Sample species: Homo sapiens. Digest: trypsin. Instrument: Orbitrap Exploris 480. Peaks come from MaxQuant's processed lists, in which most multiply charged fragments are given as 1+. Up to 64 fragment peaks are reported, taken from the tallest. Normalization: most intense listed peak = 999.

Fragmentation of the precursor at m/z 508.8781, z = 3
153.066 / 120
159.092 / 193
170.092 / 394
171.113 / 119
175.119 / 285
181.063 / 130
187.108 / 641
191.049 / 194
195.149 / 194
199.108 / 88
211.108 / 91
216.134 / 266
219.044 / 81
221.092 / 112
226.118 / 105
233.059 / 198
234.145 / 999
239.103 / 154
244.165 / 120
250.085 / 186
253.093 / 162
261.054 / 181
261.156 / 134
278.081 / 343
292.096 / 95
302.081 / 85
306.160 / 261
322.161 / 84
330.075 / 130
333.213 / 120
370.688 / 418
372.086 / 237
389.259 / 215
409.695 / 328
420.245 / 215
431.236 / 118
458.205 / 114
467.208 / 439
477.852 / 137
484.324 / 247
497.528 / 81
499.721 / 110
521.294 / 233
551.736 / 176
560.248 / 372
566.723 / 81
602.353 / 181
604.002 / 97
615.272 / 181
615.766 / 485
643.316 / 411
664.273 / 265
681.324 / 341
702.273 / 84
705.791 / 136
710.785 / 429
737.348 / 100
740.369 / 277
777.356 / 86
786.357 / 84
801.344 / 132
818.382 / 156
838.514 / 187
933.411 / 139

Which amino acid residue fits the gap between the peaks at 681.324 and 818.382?
Gap of 137.058 observed, consistent with residue mass 137.059 for histidine (H).

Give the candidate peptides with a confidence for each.
NM[+31.9898]QWDHC[+57.0215]TSVSK
Probability: 0.90

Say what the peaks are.
| m/z | ion |
|---|---|
| 159.092 | W immonium |
| 187.108 | SV internal |
| 216.134 | y2-H2O |
| 234.145 | y2 |
| 250.085 | a2 |
| 253.093 | DH internal |
| 261.054 | b2-NH3 |
| 278.081 | b2 |
| 292.096 | M[+31.9898]Q internal |
| 333.213 | y3 |
| 409.695 | y7²⁺ |
| 420.245 | y4 |
| 458.205 | y8-H2O²⁺ |
| 467.208 | y8²⁺ |
| 521.294 | y5 |
| 551.736 | y9-NH3²⁺ |
| 560.248 | y9²⁺ |
| 615.272 | y10-H2O²⁺ |
| 615.766 | y10-NH3²⁺ |
| 681.324 | y6 |
| 705.791 | y11²⁺ |
| 818.382 | y7 |
| 933.411 | y8 |

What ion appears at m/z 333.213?
m/z 333.213 = y3; the last 3 residues (VSK), charge 1+.

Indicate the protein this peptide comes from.
Serine-protein kinase ATM (ATM, Q13315), residues 2106 to 2117.

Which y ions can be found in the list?
y2, y3, y4, y5, y6, y7, y8, y9 and y11.

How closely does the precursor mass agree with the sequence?
The theoretical m/z is 508.8784, which gives an error of -0.6 ppm.